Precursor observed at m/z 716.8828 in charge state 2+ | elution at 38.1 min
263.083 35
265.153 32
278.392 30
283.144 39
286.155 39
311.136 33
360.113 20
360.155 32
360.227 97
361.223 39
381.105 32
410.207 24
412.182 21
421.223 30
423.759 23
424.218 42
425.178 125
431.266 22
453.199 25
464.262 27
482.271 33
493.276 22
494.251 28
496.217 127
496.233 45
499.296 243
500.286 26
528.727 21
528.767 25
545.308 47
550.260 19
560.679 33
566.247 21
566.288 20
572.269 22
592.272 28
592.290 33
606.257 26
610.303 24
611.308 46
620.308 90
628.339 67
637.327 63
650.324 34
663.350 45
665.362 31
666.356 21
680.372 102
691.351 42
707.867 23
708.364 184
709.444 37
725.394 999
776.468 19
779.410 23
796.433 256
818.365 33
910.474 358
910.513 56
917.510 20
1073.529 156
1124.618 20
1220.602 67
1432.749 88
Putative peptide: VLFYNAPEPLNR, 99%
Calculated monoisotopic mass: 1431.7510 Da; Bond coverage: 7 of 11; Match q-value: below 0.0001; From protein: SapC surface layer protein (CCNA_00215, A0A0H3C4Q7); Protein positions: 14-25; Taxon: Caulobacter vibrioides; Neutral mass: 1431.751 Da; Termini: one end was not made by the enzyme; Order not shown by the fragments: V1-L2, P9-R12
Annotated peaks: 725.39 -> y6; 910.47 -> y8; 796.43 -> y7; 499.30 -> y4; 708.36 -> b6; 1073.53 -> y9; 496.22 -> FYNA internal; 425.18 -> FYN internal; 680.37 -> a6; 360.23 -> b3; 620.31 -> b5-NH3; 1432.75 -> precursor; 628.34 -> y5; 1220.60 -> y10; 637.33 -> b5; 611.31 -> y5-NH3; 691.35 -> b6-NH3; 424.22 -> LFY internal; 283.14 -> FY-CO internal; 482.27 -> y4-NH3; 311.14 -> FY internal; 528.77 -> y9-NH3++; 707.87 -> precursor-H2O++; 779.41 -> y7-NH3; 412.18 -> NAPE internal

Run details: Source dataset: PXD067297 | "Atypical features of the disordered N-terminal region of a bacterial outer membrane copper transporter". Organism: Caulobacter vibrioides NA1000. Recorded for this sample: strain: NA1000; medium: PYE. Proteolysis was carried out with trypsin. Spectra from timsTOF Pro.